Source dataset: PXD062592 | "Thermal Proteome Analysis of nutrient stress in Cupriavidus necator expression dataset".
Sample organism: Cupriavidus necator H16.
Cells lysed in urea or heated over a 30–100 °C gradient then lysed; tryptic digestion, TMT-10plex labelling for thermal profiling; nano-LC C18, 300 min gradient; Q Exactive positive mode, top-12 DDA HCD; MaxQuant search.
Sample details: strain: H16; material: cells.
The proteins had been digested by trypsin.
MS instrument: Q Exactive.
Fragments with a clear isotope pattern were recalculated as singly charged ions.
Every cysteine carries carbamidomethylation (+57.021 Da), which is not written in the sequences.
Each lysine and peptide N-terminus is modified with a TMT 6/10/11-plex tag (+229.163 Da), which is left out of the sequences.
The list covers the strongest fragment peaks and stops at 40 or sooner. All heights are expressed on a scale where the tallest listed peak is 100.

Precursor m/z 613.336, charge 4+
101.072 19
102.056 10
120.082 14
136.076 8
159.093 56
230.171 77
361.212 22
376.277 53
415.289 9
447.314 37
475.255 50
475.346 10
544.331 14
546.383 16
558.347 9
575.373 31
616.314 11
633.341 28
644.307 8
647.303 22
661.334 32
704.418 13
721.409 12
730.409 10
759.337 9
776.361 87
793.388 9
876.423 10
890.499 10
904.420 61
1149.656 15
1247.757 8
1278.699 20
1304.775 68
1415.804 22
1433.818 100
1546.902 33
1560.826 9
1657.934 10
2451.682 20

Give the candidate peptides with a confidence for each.
MNWDQIEGKWEQAK, 0.99

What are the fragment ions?
101.072,imm. Q
102.056,imm. E
159.093,imm. W
230.171,tag ion
361.212,b1
376.277,y1
415.289,internal GK
447.314,y2
475.255,b2
544.331,internal EGK
558.347,y3-NH3
575.373,y3
633.341,a3
644.307,b3-NH3
661.334,b3
704.418,y4
730.409,internal EGKW
759.337,b4-NH3
776.361,b4
876.423,a5
890.499,y5
904.420,b5
1247.757,y6
1304.775,y7
1415.804,y8-H2O
1433.818,y8
1546.902,y9
1560.826,b9
1657.934,y10-NH3

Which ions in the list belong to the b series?
b1, b2, b3, b4, b5 and b9.

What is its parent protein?
CsbD family protein (H16_B0585, Q0K3P2), residues 1 to 14.

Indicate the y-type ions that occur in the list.
y1, y2, y3, y4, y5, y6, y7, y8 and y9.